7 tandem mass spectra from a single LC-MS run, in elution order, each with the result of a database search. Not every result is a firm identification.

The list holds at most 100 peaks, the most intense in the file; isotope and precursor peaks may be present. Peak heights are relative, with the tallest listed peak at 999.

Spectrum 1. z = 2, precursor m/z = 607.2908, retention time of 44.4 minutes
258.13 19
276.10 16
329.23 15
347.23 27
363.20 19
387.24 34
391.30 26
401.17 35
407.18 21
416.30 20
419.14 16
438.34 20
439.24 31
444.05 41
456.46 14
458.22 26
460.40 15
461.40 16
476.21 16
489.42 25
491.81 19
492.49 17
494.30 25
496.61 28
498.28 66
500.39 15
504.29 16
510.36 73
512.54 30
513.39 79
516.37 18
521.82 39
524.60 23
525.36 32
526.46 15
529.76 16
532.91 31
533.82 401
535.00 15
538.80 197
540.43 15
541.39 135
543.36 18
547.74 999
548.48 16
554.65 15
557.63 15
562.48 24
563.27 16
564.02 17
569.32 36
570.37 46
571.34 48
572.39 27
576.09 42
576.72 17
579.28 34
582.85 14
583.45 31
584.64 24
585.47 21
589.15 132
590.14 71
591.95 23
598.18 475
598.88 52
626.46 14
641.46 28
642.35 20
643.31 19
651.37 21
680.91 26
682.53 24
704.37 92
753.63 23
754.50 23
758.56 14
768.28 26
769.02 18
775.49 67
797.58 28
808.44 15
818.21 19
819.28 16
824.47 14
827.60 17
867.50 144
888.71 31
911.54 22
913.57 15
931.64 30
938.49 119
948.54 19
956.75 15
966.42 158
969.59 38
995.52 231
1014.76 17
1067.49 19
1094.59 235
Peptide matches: {"KEEGPYYAGVT": "99%"}
Modified residues: none; Protein: Uncharacterized protein YwhD (ywhD, P70996); Organism: Bacillus subtilis; Peptide ends: one end was not made by the enzyme
Annotation: 347.23 -> y4, 387.24 -> b3, 510.36 -> y5, 538.80 -> b10-H2O^2+, 541.39 -> b5, 547.74 -> b10^2+, 598.18 -> p-H2O^2+, 704.37 -> b6, 867.50 -> b7, 938.49 -> b8, 995.52 -> b9, 1094.59 -> b10

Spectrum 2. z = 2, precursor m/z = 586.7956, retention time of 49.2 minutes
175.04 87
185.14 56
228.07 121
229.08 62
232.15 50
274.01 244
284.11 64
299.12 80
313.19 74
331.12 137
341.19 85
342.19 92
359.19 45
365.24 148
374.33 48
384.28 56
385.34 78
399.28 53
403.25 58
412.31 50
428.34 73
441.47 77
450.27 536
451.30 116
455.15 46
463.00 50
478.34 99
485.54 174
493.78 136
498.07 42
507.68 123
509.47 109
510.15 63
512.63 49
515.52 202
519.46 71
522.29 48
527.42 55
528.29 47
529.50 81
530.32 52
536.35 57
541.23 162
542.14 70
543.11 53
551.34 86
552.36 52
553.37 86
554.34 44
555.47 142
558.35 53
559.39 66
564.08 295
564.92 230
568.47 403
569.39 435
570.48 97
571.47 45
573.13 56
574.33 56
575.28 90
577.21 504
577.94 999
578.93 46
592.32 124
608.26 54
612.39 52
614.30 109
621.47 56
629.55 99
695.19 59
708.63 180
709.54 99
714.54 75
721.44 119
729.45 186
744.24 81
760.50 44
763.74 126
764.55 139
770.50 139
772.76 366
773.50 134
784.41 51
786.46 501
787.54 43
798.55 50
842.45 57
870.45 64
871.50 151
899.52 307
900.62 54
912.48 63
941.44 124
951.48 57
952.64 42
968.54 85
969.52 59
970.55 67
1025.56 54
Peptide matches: {"[+57.0215]-TDLGHNFVGR": "60%", "TD[+57.0215]LGHNFVGR": "5%"}
The peaks do not settle the modification site.
Annotation, taking the likeliest candidate: 175.04 -> y1, 232.15 -> y2, 274.01 -> b2, 313.19 -> y3-H2O, 331.12 -> y3, 359.19 -> a3, 365.24 -> y6^2+, 450.27 -> y8^2+, 478.34 -> y4, 575.28 -> y5-NH3, 577.94 -> p-H2O^2+, 592.32 -> y5, 729.45 -> y6, 786.46 -> y7, 787.54 -> y7 13C, 842.45 -> b7, 899.52 -> y8, 900.62 -> y8 13C, 941.44 -> b8, 970.55 -> a9

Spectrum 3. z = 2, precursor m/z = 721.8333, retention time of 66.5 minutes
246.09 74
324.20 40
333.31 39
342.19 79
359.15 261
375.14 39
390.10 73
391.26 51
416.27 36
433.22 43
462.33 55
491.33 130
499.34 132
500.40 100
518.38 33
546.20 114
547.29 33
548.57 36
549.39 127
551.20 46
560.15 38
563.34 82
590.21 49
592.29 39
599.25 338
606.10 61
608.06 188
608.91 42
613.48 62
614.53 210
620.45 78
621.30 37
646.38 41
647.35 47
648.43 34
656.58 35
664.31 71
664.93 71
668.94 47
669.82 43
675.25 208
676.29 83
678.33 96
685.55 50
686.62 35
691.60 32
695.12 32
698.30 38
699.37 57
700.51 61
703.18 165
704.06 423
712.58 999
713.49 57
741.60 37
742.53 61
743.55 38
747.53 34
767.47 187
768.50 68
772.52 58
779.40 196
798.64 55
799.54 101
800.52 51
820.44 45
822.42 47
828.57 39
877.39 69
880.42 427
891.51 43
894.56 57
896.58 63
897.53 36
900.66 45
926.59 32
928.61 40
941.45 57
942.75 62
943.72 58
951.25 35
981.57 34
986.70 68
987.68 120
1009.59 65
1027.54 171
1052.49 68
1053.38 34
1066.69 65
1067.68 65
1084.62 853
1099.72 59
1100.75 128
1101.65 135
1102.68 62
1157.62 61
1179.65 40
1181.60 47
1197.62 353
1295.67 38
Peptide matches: {"NMIGFTTESAESR": "99%"}
Modified residues: none; Protein: 2-oxoglutarate dehydrogenase E1 component (odhA, P23129); Organism: Bacillus subtilis; Peptide ends: one end was not made by the enzyme
Annotation: 246.09 -> b2, 342.19 -> b3-NH3, 359.15 -> b3, 391.26 -> y3, 416.27 -> b4, 462.33 -> y4, 546.20 -> b5-NH3, 547.29 -> b5-NH3 13C, 549.39 -> y5, 563.34 -> b5, 599.25 -> y11^2+, 646.38 -> b6-H2O, 647.35 -> b6-NH3, 664.31 -> b6, 678.33 -> y6, 712.58 -> p-H2O^2+, 779.40 -> y7, 877.39 -> b8-NH3, 880.42 -> y8, 894.56 -> b8, 981.57 -> b9, 1009.59 -> y9-H2O, 1027.54 -> y9, 1052.49 -> b10, 1053.38 -> b10 13C, 1084.62 -> y10, 1179.65 -> y11-H2O, 1181.60 -> b11, 1197.62 -> y11

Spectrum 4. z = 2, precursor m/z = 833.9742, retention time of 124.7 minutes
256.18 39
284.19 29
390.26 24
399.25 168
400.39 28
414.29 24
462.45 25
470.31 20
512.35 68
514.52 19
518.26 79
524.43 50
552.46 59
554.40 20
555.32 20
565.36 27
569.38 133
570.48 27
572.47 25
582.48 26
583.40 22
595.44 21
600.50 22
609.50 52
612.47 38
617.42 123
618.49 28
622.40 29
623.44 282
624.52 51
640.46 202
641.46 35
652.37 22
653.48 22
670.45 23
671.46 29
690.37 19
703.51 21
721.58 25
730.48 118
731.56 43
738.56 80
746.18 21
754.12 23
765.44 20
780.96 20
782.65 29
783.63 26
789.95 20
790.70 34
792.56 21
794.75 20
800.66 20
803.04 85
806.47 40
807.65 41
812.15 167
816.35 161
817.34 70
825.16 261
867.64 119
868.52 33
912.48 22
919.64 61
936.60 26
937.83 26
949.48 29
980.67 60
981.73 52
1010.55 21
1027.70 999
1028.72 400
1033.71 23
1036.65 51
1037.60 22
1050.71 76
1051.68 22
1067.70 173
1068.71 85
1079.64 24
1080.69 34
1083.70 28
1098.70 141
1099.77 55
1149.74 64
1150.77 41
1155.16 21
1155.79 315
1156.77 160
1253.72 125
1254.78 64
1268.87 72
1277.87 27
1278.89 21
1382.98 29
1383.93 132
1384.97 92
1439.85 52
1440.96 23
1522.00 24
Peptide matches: {"[+57.0215]-LLDLGAPSIIVQNEK": "70%"}
Annotation: 284.19 -> b2, 390.26 -> y3, 399.25 -> b3, 400.39 -> b3 13C, 512.35 -> b4, 518.26 -> y4, 569.38 -> b5, 570.48 -> b5 13C, 612.47 -> a6, 617.42 -> y5, 618.49 -> y5 13C, 622.40 -> b6-H2O, 623.44 -> b6-NH3, 624.52 -> b6-NH3 13C, 640.46 -> b6, 641.46 -> b6 13C, 730.48 -> y6, 731.56 -> y6 13C, 806.47 -> b8-H2O, 825.16 -> p-H2O^2+, 919.64 -> b9-H2O, 1027.70 -> y9, 1028.72 -> y9 13C, 1050.71 -> b10, 1051.68 -> b10 13C, 1080.69 -> y10-H2O, 1098.70 -> y10, 1099.77 -> y10 13C, 1149.74 -> b11, 1150.77 -> b11 13C, 1155.79 -> y11, 1156.77 -> y11 13C, 1268.87 -> y12, 1277.87 -> b12, 1278.89 -> b12 13C, 1383.93 -> y13, 1384.97 -> y13 13C

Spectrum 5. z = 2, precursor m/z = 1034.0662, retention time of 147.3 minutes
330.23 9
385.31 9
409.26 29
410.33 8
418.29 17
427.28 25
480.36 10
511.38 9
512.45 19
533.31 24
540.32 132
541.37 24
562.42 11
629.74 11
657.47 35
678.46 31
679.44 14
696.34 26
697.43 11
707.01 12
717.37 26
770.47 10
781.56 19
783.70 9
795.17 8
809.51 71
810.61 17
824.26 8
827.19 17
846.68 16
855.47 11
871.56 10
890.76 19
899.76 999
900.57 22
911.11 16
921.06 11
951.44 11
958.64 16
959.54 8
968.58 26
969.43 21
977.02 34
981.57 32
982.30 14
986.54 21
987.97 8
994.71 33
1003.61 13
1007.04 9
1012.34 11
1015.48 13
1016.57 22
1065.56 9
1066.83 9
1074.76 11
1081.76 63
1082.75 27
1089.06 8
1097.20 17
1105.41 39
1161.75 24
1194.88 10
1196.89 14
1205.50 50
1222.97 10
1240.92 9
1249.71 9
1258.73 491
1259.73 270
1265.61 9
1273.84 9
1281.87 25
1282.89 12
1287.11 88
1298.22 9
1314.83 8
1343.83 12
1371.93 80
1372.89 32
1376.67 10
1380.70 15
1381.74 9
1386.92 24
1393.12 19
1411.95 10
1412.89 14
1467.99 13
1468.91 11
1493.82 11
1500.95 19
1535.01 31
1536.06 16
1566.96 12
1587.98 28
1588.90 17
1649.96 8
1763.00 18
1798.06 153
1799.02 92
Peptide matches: {"[+57.0215]-IVPISEIPSDLEAIDIGTK": "70%"}
Annotation: 533.31 -> y5, 678.46 -> b6-H2O, 679.44 -> b6-H2O 13C, 696.34 -> b6, 697.43 -> b6 13C, 717.37 -> y7, 809.51 -> b7, 810.61 -> b7 13C, 899.76 -> y17^2+, 1161.75 -> y11, 1258.73 -> y12, 1259.73 -> y12 13C, 1371.93 -> y13, 1372.89 -> y13 13C, 1535.01 -> b14, 1536.06 -> b14 13C, 1587.98 -> y15, 1588.90 -> y15 13C, 1798.06 -> y17, 1799.02 -> y17 13C

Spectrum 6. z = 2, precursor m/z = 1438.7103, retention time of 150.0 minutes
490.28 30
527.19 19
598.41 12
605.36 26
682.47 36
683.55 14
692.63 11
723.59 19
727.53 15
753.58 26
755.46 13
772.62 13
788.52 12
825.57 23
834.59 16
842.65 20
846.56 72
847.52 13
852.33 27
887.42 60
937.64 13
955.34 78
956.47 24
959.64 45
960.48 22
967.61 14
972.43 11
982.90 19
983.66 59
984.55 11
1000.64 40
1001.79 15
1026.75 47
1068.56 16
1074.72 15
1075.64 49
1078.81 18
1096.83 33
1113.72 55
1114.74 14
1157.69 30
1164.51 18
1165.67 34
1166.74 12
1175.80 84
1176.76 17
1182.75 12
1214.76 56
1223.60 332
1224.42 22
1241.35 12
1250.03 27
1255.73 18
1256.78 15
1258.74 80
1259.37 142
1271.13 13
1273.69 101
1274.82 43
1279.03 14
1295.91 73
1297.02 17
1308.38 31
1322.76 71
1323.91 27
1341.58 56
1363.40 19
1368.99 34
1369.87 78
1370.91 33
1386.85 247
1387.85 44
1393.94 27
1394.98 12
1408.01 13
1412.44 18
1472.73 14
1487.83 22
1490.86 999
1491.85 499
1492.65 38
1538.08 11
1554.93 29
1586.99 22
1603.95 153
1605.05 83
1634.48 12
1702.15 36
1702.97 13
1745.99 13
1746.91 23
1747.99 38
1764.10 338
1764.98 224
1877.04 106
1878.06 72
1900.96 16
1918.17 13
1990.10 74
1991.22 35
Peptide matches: {"[+57.0215]-GFVAPSGVDLIC[+57.0215]IPAFTDIQIDGEER": "65%"}
Annotation: 490.28 -> y4, 605.36 -> y5, 846.56 -> y7, 847.52 -> y7 13C, 887.42 -> b9, 959.64 -> y8, 960.48 -> y8 13C, 983.66 -> b10-NH3, 984.55 -> b10-NH3 13C, 1000.64 -> b10, 1001.79 -> b10 13C, 1113.72 -> b11, 1114.74 -> b11 13C, 1157.69 -> y10-H2O, 1165.67 -> y21-H2O^2+, 1175.80 -> y10, 1176.76 -> y10 13C, 1223.60 -> y22^2+, 1258.74 -> y23^2+, 1273.69 -> b12, 1274.82 -> b12 13C, 1308.38 -> y24^2+, 1322.76 -> y11, 1323.91 -> y11 13C, 1386.85 -> b13, 1387.85 -> b13 13C, 1393.94 -> y12, 1394.98 -> y12 13C, 1490.86 -> y13, 1491.85 -> y13 13C, 1554.93 -> b15, 1586.99 -> y14-NH3, 1603.95 -> y14, 1605.05 -> y14 13C, 1702.15 -> b16, 1702.97 -> b16 13C, 1746.91 -> y15-NH3, 1764.10 -> y15, 1764.98 -> y15 13C, 1877.04 -> y16, 1878.06 -> y16 13C, 1990.10 -> y17, 1991.22 -> y17 13C

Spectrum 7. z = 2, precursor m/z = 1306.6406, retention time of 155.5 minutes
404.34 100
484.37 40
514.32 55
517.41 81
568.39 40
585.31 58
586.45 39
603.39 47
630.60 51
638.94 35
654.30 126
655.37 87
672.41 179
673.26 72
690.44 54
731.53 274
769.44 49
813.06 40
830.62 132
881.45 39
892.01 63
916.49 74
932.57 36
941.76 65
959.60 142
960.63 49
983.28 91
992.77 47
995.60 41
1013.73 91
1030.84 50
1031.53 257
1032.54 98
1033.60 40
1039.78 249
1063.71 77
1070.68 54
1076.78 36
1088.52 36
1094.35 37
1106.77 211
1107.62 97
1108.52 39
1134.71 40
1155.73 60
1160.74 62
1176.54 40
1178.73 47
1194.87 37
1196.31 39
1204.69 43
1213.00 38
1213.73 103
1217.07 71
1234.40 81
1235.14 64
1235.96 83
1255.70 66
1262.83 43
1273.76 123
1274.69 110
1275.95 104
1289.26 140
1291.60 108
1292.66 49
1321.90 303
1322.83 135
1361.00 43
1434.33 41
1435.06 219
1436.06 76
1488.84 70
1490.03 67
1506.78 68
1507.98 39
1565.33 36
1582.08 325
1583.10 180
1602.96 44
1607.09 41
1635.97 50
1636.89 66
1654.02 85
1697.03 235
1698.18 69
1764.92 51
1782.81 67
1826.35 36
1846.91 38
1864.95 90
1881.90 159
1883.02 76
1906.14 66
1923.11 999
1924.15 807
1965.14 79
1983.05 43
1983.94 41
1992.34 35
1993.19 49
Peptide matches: {"AN[+0.9840]GGSNTSPEDFLSQFEVTLLTVGK": "90%", "ANGGSN[+0.9840]TSPEDFLSQFEVTLLTVGK": "5%"}
The peaks do not settle the modification site.
Modified residues: deamidation on N2; Protein: Major biofilm matrix component (tasA, P54507); Organism: Bacillus subtilis
Annotation, taking the likeliest candidate: 404.34 -> y4, 484.37 -> b6-H2O, 517.41 -> y5, 585.31 -> b7-H2O, 603.39 -> b7, 630.60 -> y6, 672.41 -> b8-H2O, 690.44 -> b8, 731.53 -> y7, 769.44 -> b9-H2O, 830.62 -> y8, 916.49 -> b10, 959.60 -> y9, 960.63 -> y9 13C, 1031.53 -> b11, 1032.54 -> b11 13C, 1106.77 -> y10, 1107.62 -> y10 13C, 1213.73 -> y23^2+, 1273.76 -> b13-H2O, 1274.69 -> b13-H2O 13C, 1291.60 -> b13, 1292.66 -> b13 13C, 1321.90 -> y12, 1322.83 -> y12 13C, 1435.06 -> y13, 1436.06 -> y13 13C, 1488.84 -> b15-H2O, 1490.03 -> b15-H2O 13C, 1506.78 -> b15, 1582.08 -> y14, 1583.10 -> y14 13C, 1697.03 -> y15, 1698.18 -> y15 13C, 1764.92 -> b17-H2O, 1782.81 -> b17, 1864.95 -> b18-NH3, 1881.90 -> b18, 1883.02 -> b18 13C, 1906.14 -> y17-NH3, 1923.11 -> y17, 1924.15 -> y17 13C, 1983.05 -> b19, 1983.94 -> b19 13C, 1993.19 -> y18-NH3

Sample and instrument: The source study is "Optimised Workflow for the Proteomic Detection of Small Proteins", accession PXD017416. Taxonomy: Bacillus subtilis subsp. subtilis str. 168. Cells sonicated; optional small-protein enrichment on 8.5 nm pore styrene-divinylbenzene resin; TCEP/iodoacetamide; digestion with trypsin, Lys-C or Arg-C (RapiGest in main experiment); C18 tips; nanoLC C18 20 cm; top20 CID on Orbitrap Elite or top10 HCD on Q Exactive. Sample details: strain: 168 trp+; material: cells; extract: trypsin digest; method: LTQ Orbitrap Elite, CID. Enzymatic digestion was performed using trypsin. Method used for fragmentation: CID. Expect fragment mass errors of up to 0.5 m/z.